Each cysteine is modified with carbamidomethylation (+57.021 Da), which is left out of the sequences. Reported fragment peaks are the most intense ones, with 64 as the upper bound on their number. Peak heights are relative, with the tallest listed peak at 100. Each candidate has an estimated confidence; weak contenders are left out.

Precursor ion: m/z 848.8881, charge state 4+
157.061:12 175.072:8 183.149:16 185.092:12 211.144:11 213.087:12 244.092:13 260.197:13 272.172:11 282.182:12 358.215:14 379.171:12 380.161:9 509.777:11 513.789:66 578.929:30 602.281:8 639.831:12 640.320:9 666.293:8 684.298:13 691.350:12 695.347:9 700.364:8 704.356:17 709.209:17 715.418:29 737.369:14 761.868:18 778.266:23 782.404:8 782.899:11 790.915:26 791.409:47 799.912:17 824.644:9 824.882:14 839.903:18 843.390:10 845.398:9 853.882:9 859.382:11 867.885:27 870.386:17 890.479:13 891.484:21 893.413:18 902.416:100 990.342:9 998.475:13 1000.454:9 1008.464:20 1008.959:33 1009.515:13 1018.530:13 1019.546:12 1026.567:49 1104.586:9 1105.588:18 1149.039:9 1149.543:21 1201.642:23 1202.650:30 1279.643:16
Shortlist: {"SSSPTSHWKPLAPDPS[+79.9663]DDEHDPVDSISRPR": 0.90}
Modified residues: phosphorylation on S16; Explained intensity: 53%; Bonds covered: 11 of 29; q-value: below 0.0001; Protein match: Unconventional myosin-XVIIIa (Myo18a, Q9JMH9); Position in protein: 2001-2030; Protein's organism: Mus musculus; Order not fixed by the main ion series: S3-H7, P10-A12, P13-D17, H20-D21, P22-D24, S25-R28, P29-R30
Peak assignments:
157.061 12 b2-H2O
175.072 8 b2
183.149 16 internal PL-CO
185.092 12 internal SP
211.144 11 internal PL
213.087 12 internal PD
244.092 13 b3-H2O
260.197 13 ?
272.172 11 y2
282.182 12 internal PLA
358.215 14 y6²⁺
379.171 12 ?
380.161 9 ?
509.777 11 ?
513.789 66 y9²⁺
578.929 30 ?
602.281 8 ?
639.831 12 y11²⁺
640.320 9 b12²⁺
666.293 8 b7-H2O
684.298 13 b7
691.350 12 ?
695.347 9 y12-H2O²⁺
700.364 8 ?
704.356 17 y12²⁺
709.209 17 ?
715.418 29 y6
737.369 14 b14-H2O²⁺
761.868 18 y13²⁺
778.266 23 ?
782.404 8 ?
782.899 11 ?
790.915 26 ?
791.409 47 ?
799.912 17 ?
824.644 9 ?
824.882 14 ?
839.903 18 ?
843.390 10 ?
845.398 9 ?
853.882 9 y15-H3PO4²⁺
859.382 11 ?
867.885 27 ?
870.386 17 b8
890.479 13 ?
891.484 21 ?
893.413 18 ?
902.416 100 y16-H3PO4²⁺
990.342 9 ?
998.475 13 b9
1000.454 9 ?
1008.464 20 y18-H3PO4²⁺
1008.959 33 b19-H3PO4²⁺
1009.515 13 ?
1018.530 13 ?
1019.546 12 ?
1026.567 49 y9
1104.586 9 ?
1105.588 18 ?
1149.039 9 y21-H3PO4²⁺
1149.543 21 y21-H3PO4²⁺+i
1201.642 23 ?
1202.650 30 ?
1279.643 16 b12

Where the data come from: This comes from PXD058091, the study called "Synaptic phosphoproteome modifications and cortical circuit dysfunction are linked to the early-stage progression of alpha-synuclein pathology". The material is from Mus musculus. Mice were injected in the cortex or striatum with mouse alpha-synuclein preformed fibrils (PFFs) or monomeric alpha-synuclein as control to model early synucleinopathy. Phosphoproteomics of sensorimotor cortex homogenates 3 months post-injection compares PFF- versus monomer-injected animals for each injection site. Cleavage enzyme: trypsin. Acquired on Orbitrap Fusion Lumos with HCD.